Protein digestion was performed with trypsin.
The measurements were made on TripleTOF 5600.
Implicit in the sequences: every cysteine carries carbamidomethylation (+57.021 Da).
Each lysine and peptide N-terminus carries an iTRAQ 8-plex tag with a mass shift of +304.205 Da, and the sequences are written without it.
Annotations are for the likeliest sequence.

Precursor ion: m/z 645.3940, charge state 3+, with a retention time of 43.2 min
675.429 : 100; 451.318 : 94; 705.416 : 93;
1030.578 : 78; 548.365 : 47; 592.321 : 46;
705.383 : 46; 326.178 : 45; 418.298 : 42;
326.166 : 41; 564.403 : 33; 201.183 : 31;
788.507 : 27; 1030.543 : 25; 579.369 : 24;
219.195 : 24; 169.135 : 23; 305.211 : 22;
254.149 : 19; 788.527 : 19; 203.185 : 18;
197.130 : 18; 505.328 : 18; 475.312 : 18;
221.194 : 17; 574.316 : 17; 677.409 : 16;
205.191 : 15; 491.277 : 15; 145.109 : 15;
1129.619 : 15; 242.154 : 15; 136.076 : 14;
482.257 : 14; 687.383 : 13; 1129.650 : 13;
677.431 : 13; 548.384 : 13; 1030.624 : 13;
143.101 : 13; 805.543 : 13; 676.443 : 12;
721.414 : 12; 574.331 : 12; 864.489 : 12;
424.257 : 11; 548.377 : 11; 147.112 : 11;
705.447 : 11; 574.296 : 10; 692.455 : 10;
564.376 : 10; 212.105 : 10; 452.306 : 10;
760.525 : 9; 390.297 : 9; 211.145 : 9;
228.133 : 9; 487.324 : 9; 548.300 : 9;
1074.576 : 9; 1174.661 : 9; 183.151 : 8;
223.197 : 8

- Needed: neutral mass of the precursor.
  That works out to 1933.160 Da: (m/z − 1.00728) × 3.

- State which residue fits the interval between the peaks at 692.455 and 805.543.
  Between the peaks lies a gap of 113.088, matching leucine or isoleucine (L/I), for which the residue mass is 113.084.

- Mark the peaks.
  intact tag at 305.211 | y1 at 451.318 | b2 at 491.277 | y2 at 564.403 | b3-H2O at 574.316 | b3 at 592.321 | y3-NH3 at 675.429 | y3 at 692.455 | b4 at 705.416 | y4-NH3 at 788.527 | y4 at 805.543 | b7 at 1030.578 | b8 at 1129.650

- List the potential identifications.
  GETIPLDVLQIK
Estimated probability: 0.99

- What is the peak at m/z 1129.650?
  The m/z 1129.650 peak is b8, meaning the first 8 residues (GETIPLDV), charge 1+.

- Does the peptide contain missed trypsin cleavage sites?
  No site was missed.